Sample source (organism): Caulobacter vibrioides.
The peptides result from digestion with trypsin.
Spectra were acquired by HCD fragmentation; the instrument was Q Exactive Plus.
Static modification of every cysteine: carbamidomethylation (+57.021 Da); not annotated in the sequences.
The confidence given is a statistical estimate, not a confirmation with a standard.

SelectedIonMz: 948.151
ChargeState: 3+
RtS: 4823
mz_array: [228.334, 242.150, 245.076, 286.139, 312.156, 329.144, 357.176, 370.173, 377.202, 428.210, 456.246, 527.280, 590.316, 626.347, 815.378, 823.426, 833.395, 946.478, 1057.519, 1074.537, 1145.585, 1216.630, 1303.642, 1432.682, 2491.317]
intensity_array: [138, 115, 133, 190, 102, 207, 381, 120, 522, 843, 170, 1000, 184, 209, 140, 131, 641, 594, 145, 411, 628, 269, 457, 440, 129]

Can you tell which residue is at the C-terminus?
K, that is, lysine.

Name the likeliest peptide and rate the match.
VADAAVVGSALVDEIESAAQLNENVTEK
Confidence: 0.99

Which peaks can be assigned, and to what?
[(527.28, "b6"), (428.21, "b5"), (833.40, "y7"), (1145.59, "y10"), (946.48, "y8"), (377.20, "y3"), (1303.64, "y12"), (1432.68, "y13"), (1074.54, "y9"), (357.18, "b4"), (626.35, "b7"), (329.14, "int. ADAA"), (286.14, "b3"), (590.32, "y5"), (1057.52, "y9-NH3"), (815.38, "y7-H2O"), (245.08, "int. DE"), (823.43, "b10-H2O"), (242.15, "int. QL")]